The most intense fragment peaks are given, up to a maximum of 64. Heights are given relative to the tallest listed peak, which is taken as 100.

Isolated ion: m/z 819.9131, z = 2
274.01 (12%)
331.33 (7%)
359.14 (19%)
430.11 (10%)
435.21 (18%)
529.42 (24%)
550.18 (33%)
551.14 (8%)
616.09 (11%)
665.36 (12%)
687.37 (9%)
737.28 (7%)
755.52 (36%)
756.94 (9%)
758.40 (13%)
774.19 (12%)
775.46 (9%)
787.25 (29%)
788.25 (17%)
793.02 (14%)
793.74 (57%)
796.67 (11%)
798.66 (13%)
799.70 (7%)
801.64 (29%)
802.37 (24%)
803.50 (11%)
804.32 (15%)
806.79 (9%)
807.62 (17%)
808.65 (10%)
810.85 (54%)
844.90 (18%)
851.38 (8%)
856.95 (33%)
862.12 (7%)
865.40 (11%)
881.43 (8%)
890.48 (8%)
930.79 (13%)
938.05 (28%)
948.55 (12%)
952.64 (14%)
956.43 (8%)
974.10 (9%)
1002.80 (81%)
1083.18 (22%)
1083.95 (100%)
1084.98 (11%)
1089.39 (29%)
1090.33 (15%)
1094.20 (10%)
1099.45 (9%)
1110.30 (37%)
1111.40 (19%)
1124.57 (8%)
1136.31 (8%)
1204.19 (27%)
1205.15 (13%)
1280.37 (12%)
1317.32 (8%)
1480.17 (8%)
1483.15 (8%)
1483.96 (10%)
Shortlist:
#1 [+229.1629]-EAVSAASEDDIFR | 99%
Modified residues: a TMT 6/10/11-plex tag on the N-terminus; Explained intensity: 29%; Backbone bonds with an ion: 9 of 12; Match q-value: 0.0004; Measured neutral mass: 1637.812 Da; Residues the ladder does not order: S7-E8, I11-R13
Marked peaks:
274.01 (12%) (none)
331.33 (7%) (a1)
359.14 (19%) (b1)
430.11 (10%) (b2)
435.21 (18%) (y3)
529.42 (24%) (b3)
550.18 (33%) (y4)
551.14 (8%) (y4 isotope)
616.09 (11%) (b4)
665.36 (12%) (y5)
687.37 (9%) (b5)
737.28 (7%) (none)
755.52 (36%) (none)
756.94 (9%) (none)
758.40 (13%) (b6)
774.19 (12%) (none)
775.46 (9%) (none)
787.25 (29%) (none)
788.25 (17%) (none)
793.02 (14%) (none)
793.74 (57%) (none)
796.67 (11%) (none)
798.66 (13%) (none)
799.70 (7%) (none)
801.64 (29%) (none)
802.37 (24%) (none)
803.50 (11%) (none)
804.32 (15%) (none)
806.79 (9%) (none)
807.62 (17%) (none)
808.65 (10%) (none)
810.85 (54%) (precursor-H2O 2+)
844.90 (18%) (none)
851.38 (8%) (none)
856.95 (33%) (none)
862.12 (7%) (none)
865.40 (11%) (none)
881.43 (8%) (y7)
890.48 (8%) (none)
930.79 (13%) (none)
938.05 (28%) (none)
948.55 (12%) (none)
952.64 (14%) (none)
956.43 (8%) (b8-H2O)
974.10 (9%) (none)
1002.80 (81%) (none)
1083.18 (22%) (none)
1083.95 (100%) (none)
1084.98 (11%) (none)
1089.39 (29%) (b9)
1090.33 (15%) (b9 isotope)
1094.20 (10%) (none)
1099.45 (9%) (none)
1110.30 (37%) (y10)
1111.40 (19%) (y10 isotope)
1124.57 (8%) (none)
1136.31 (8%) (none)
1204.19 (27%) (none)
1205.15 (13%) (none)
1280.37 (12%) (y12)
1317.32 (8%) (none)
1480.17 (8%) (none)
1483.15 (8%) (none)
1483.96 (10%) (none)

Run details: The study's record names Homo sapiens and Mus musculus. Recorded for this sample: material: hippocampus; tmt channels: Ubqln2 knockout and wild type littermates mixed; method: TMT10-plex SPS-MS3, Orbitrap Fusion; fraction: 5. Protease used: trypsin. Tandem mass spectra were obtained by CID. MS2 resolution: low (0.5 m/z tolerance).